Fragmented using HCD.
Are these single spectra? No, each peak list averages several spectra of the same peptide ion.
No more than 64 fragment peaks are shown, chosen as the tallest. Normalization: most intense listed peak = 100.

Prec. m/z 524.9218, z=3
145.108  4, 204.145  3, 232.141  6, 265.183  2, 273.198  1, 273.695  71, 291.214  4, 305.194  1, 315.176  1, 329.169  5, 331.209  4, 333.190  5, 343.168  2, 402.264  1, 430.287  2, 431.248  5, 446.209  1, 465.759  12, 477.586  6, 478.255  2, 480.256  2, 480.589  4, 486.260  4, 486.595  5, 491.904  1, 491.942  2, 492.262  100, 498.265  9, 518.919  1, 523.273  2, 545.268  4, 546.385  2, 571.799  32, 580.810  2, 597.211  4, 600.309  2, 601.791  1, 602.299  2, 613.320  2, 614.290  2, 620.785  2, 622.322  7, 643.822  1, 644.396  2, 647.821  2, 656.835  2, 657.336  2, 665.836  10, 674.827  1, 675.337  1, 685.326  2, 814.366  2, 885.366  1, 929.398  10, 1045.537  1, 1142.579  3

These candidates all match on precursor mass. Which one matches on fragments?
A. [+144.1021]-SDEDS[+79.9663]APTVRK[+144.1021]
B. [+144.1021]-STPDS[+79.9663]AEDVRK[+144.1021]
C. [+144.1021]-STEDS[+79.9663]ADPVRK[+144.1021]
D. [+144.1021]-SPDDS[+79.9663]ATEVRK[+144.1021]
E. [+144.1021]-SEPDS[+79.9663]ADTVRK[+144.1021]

B

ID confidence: 0.99
Fragment assignments: 291.21: y1, 546.39: y3, 273.70: y3^2+, 331.21: y4^2+, 431.25: y6^2+, 620.79: y9^2+, 232.14: b1, 333.19: b2, 545.27: b4, 430.29: y2-17, 265.18: y3-17^2+, 465.76: y7-98^2+, 1045.54: y8-98, 523.27: y8-98^2+, 571.80: y9-98^2+, 622.32: y10-98^2+, 315.18: b2-18, 614.29: b5-98, 685.33: b6-98, 814.37: b7-98, 929.40: b8-98, 204.15: a1, 305.19: a2, 492.26: precursor-98^3+, 518.92: precursor-18^3+, 145.11: intact tag